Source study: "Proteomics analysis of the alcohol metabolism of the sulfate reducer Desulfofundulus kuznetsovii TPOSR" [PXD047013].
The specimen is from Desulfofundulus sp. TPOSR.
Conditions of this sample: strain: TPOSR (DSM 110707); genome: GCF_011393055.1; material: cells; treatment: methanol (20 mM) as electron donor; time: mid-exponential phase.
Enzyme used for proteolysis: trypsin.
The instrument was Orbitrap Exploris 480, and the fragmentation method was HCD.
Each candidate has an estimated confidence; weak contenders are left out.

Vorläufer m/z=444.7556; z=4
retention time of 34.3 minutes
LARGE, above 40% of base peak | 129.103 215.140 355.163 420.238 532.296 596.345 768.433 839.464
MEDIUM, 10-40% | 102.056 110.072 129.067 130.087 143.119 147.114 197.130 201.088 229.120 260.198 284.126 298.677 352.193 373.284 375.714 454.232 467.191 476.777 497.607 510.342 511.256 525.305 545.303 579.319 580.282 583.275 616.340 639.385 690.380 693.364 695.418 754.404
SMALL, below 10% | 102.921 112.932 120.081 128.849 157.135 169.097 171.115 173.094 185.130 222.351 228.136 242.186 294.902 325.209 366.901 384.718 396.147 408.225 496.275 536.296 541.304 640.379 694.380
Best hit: LKPADAVEIAEEHLLK
Match confidence: very high
Modifications: none
Chemical formula: C80H134N20O25
Error: +5.8 ppm
Bond coverage: 12 of 15
Precursor neutral mass: 1774.993 Da
Peptide ends: one end was not made by the enzyme
Residues the ladder does not order: L1-K2, P3-D5
Peak assignments:
102.056 → imm E
110.072 → imm H
129.103 → y1-H2O
130.087 → y1-NH3
143.119 → internal AV-CO
147.114 → y1
157.135 → internal IA-CO
169.097 → internal PA
171.115 → internal AV
173.094 → internal AE-CO
185.130 → internal IA
197.130 → b4-NH3 2+
201.088 → internal AE
229.120 → internal VE
242.186 → b2
260.198 → y2
284.126 → internal PAD
298.677 → b6 2+
355.163 → internal PADA
373.284 → y3
375.714 → y6-H2O 2+
384.718 → y6 2+
420.238 → y7 2+
454.232 → internal PADAV
467.191 → internal AEEH
476.777 → y8 2+
496.275 → b10-NH3 2+
510.342 → y4
525.305 → b5
532.296 → y9-H2O 2+
541.304 → y9 2+
579.319 → b6-NH3
583.275 → internal PADAVE
596.345 → b6
639.385 → y5
693.364 → b13-H2O 2+
695.418 → b7
768.433 → y6
839.464 → y7